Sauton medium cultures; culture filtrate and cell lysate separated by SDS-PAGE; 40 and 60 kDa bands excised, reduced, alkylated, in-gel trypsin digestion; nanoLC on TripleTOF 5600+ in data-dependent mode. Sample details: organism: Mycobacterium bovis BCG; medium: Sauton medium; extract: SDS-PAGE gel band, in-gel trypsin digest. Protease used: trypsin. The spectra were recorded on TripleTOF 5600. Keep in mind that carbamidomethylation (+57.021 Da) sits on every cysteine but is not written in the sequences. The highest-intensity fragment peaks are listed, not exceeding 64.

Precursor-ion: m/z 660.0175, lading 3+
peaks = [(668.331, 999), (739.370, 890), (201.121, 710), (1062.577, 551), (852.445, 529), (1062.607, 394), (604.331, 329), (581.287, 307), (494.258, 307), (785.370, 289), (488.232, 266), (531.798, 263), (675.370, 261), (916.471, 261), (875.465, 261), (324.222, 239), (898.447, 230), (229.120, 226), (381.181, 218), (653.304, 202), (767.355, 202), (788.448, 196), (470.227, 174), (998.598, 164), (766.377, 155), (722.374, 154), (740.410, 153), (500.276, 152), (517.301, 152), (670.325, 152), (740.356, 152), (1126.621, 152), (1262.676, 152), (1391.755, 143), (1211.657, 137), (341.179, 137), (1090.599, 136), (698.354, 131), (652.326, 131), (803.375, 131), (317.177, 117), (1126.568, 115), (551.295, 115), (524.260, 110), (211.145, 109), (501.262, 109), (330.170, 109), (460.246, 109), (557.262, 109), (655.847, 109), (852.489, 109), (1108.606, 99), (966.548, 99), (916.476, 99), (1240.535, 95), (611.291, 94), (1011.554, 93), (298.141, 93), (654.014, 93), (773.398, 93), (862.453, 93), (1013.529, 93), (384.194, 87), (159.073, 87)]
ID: DITGTVESLPLIASSIM(+15.99)SK
How sure: almost certain
Lower-ranked matches: none
PTMs: oxidation on M17
Elemental formula: C85H148N20O31S
Error: -1.7 ppm
Intensity explained: 63%
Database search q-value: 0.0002
Marked peaks: 668.33 -> y6; 739.37 -> y7; 201.12 -> a2; 1062.58 -> y10; 852.45 -> y8; 604.33 -> y6-CH4SO; 581.29 -> y5; 494.26 -> y4; 785.37 -> b8-H2O; 488.23 -> b5; 531.80 -> y10++; 675.37 -> y7-CH4SO; 916.47 -> b9; 875.47 -> y17++; 898.45 -> b9-H2O; 229.12 -> b2; 381.18 -> y3; 788.45 -> y8-CH4SO; 470.23 -> b5-H2O; 517.30 -> y5-CH4SO; 1126.62 -> b11; 1391.76 -> y13; 803.38 -> b8; 211.15 -> int(LP); 330.17 -> b3; 1108.61 -> b11-H2O; 654.01 -> precursor-H2O+++; 1013.53 -> b10